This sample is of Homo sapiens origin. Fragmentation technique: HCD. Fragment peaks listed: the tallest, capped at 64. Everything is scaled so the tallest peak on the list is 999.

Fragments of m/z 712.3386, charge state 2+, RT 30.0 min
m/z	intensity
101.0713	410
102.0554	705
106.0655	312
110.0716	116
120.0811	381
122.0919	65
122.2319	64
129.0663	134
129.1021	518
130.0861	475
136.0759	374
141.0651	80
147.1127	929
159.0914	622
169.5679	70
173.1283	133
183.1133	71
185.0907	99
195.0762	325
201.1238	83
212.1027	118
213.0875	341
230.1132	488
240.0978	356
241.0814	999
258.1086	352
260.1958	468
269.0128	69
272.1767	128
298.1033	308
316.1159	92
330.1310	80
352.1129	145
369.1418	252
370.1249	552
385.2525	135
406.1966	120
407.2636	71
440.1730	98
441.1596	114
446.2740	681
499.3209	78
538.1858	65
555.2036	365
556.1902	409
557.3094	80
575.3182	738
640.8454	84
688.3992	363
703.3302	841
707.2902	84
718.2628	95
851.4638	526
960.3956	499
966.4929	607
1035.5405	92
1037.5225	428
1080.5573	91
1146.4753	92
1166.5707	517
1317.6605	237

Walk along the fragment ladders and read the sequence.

The precursor's neutral mass is 1422.663 Da, given m/z 712.3386 and charge 2+.

y series, C-terminal end first, starting from the mass of water plus a proton (19.018):
y1 147.1127: +128.0949 = K
y2 260.1958: +113.0831 = L/I
y3 446.2740: +186.0782 = W
y4 575.3182: +129.0442 = E
y5 688.3992: +113.0810 = L/I
y6 851.4638: +163.0646 = Y
y7 966.4929: +115.0291 = D
y8 1037.5225: +71.0296 = A
y9 1166.5707: +129.0482 = E
Last y ion to whole peptide (MH+): 257.10 = a gap consistent with A + W, or C(+57.02) + P, or E + Q

These steps get as far as [257.10 Da]EADYLEWLK, leaving the gaps open. L = Leu or Ile.

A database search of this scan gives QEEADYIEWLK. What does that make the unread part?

QE weighs 257.101, for the gap of 257.10.
Its calculated mass is 1422.667 Da, and the precursor gives 1422.663.

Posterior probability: 99%
Assigned peaks:
  147.1127 y(1)
  260.1958 y(2)
  446.2740 y(3)
  575.3182 y(4)
  688.3992 y(5)
  851.4638 y(6)
  966.4929 y(7)
  1037.5225 y(8)
  1166.5707 y(9)
  258.1086 b(2)
  129.1021 y(1)-H2O
  130.0861 y(1)-NH3
  557.3094 y(4)-H2O
  240.0978 b(2)-H2O
  241.0814 b(2)-NH3
  369.1418 b(3)-H2O
  370.1249 b(3)-NH3
  440.1730 b(4)-H2O
  441.1596 b(4)-NH3
  555.2036 b(5)-H2O
  556.1902 b(5)-NH3
  718.2628 b(6)-H2O
  960.3956 b(8)-H2O
  1146.4753 b(9)-H2O
  101.0713 a(1)
  230.1132 a(2)
  703.3302 precursor-H2O^2
  298.1033 int(EAD-H2O)
  316.1159 int(EAD)
  330.1310 int(EEA)
  406.1966 int(YIE)
  102.0554 imm(E)
  136.0759 imm(Y)
  159.0914 imm(W)